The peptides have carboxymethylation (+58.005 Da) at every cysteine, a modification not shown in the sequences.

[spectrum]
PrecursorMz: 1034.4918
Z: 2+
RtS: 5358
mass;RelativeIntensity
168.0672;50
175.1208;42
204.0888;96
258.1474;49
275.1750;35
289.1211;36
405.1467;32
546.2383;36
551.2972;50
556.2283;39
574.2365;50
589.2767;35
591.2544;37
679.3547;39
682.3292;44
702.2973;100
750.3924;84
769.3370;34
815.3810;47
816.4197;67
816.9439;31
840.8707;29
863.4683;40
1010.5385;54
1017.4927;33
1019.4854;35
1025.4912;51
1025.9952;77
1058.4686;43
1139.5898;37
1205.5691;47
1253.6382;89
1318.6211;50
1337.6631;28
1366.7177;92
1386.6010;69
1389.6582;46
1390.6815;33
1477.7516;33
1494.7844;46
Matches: {"DFSSHQLNEFLAQM[+31.9898]LQK": "90%"}
Elemental formula: C90H138N24O30S | Theoretical neutral mass: 2066.9731 Da | Precursor error: -2.0 ppm | Residues the ladder does not order: D1-S4, Q16-K17
Fragment matches: y2-NH3 = 258.1474, y2 = 275.1750, a5 = 546.2383, y4 = 551.2972, b5-H2O = 556.2283, b5 = 574.2365, y5 = 679.3547, b6 = 702.2973, y6 = 750.3924, b7 = 815.3810, y13 2+ = 816.4197, b14 2+ = 840.8707, y7 = 863.4683, y8 = 1010.5385, p-H2O 2+ = 1025.4912, p-NH3 2+ = 1025.9952, b9 = 1058.4686, y9 = 1139.5898, y10 = 1253.6382, b11 = 1318.6211, y11 = 1366.7177, b12 = 1389.6582, y12-NH3 = 1477.7516, y12 = 1494.7844

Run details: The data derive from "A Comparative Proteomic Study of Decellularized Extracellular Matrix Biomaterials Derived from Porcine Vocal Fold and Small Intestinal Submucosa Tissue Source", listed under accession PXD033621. Species sampled: Sus scrofa. Protease: trypsin. The mass spectrometer was Orbitrap Fusion.